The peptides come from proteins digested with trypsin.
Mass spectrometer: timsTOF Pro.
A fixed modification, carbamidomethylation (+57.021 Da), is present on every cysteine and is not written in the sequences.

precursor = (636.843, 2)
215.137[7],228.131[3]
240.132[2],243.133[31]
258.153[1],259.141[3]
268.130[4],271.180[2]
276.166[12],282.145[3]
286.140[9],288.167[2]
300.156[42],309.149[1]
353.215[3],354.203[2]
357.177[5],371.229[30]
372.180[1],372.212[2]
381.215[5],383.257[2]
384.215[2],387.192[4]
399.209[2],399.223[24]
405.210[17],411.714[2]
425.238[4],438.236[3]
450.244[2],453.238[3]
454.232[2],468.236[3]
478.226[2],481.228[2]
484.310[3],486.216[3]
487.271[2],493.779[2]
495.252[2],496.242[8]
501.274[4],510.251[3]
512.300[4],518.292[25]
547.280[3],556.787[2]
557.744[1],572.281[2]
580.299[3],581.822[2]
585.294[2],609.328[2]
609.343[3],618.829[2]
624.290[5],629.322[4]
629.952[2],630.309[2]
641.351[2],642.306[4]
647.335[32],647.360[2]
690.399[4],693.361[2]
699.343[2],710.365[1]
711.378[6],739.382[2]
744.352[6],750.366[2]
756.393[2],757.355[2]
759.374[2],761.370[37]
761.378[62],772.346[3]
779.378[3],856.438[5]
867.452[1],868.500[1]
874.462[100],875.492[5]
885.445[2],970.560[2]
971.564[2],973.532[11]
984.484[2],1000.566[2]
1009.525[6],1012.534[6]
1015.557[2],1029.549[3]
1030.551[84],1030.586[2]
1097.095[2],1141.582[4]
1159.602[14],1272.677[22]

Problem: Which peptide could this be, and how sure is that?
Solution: LEGVLNEIETR
Confidence: confident, 99%

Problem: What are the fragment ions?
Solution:
- 215.137: a2
- 243.133: b2
- 258.153: y2-H2O
- 259.141: y2-NH3
- 268.130: int(EGV-H2O)
- 276.166: y2
- 282.145: b3-H2O
- 286.140: int(EGV)
- 300.156: b3
- 357.177: int(LNE)
- 371.229: a4
- 381.215: b4-H2O
- 399.223: b4
- 405.210: y3
- 486.216: int(NEIE)
- 487.271: y8²⁺
- 518.292: y4
- 580.299: y10²⁺
- 609.328: b6-NH3
- 629.322: y5-H2O
- 630.309: y5-NH3
- 647.335: y5
- 744.352: y6-NH3
- 761.378: y6
- 874.462: y7
- 973.532: y8
- 1012.534: y9-H2O
- 1030.551: y9
- 1141.582: y10-H2O
- 1159.602: y10
- 1272.677: precursor

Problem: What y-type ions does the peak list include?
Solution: y2, y3, y4, y5, y6, y7, y8, y9 and y10.

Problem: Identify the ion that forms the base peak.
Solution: mz=874.462; ion=y7; description=the last 7 residues (LNEIETR), charge 1+

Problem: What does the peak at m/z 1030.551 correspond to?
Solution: m/z: 1030.551 | Ion: y9 | Description: the last 9 residues (GVLNEIETR), charge 1+

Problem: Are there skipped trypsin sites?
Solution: Missed cleavages: none.